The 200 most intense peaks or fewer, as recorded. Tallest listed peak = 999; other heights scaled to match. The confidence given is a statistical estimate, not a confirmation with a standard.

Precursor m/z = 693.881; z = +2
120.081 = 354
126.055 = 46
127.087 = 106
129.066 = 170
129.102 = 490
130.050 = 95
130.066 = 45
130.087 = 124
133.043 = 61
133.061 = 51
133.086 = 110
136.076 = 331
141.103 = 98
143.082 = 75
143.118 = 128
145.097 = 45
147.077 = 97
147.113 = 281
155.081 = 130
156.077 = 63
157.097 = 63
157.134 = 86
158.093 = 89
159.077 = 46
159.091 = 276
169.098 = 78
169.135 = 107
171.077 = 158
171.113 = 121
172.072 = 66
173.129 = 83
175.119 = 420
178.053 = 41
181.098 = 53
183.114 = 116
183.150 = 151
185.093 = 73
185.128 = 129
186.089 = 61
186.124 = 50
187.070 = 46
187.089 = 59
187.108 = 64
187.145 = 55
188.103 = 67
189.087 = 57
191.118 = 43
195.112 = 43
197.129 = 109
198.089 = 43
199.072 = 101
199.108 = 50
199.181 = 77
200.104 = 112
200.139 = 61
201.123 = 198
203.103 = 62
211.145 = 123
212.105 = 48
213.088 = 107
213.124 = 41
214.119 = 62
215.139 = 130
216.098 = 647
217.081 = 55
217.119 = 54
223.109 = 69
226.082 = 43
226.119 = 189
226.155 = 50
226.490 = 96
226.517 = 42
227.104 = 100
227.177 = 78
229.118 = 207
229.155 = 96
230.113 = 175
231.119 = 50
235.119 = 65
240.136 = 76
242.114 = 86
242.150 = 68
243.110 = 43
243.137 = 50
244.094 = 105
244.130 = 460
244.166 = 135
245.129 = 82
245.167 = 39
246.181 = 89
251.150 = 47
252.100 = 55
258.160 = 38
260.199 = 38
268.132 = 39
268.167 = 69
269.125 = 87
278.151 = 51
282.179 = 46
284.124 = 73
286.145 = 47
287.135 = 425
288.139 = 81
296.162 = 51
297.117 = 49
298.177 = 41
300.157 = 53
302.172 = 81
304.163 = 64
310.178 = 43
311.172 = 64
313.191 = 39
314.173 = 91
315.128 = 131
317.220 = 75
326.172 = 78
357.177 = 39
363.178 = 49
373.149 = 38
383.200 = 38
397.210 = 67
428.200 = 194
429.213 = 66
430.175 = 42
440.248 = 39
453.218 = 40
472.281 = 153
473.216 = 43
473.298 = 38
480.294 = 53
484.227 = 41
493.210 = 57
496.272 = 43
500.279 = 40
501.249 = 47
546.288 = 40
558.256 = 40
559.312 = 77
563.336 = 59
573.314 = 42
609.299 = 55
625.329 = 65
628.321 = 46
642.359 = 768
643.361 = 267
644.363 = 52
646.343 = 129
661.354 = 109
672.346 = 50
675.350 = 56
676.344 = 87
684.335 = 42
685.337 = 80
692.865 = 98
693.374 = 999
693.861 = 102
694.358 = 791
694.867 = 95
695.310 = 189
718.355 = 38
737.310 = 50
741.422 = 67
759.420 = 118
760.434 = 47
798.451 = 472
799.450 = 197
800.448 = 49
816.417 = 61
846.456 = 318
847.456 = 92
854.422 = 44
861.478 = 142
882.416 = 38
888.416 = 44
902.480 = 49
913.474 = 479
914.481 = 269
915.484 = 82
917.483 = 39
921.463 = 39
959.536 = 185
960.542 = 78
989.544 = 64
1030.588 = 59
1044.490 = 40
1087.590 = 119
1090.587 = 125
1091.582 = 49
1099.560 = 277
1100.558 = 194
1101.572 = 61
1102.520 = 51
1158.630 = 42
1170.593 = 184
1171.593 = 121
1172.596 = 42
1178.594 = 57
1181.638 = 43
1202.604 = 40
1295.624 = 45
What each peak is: y1-H2O at 129.102, y1-NH3 at 130.087, y1 at 147.113, a2 at 201.123, b2 at 229.118, y2-NH3 at 229.155, y2 at 246.181, b3 at 300.157, b4 at 357.177, y4 at 472.281, y5 at 559.312, b7 at 628.321, y6 at 646.343, b8 at 741.422, y7 at 759.420, y8 at 846.456, y8+i at 847.456, y9 at 959.536, y9+i at 960.542, y10 at 1030.588, y11 at 1087.590, y12 at 1158.630
Possible sequences: {"LDAGALSLSSPEVK": 0.99}
Mods: none | Calculated mass: 1385.7402 Da | Explained intensity: 14%

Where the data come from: Sample: Sporothrix sp. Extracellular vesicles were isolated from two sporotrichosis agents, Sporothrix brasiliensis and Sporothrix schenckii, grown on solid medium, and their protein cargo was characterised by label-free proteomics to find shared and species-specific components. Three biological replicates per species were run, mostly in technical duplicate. Proteins were digested with trypsin. Instrument and fragmentation method: Orbitrap Exploris 480, HCD.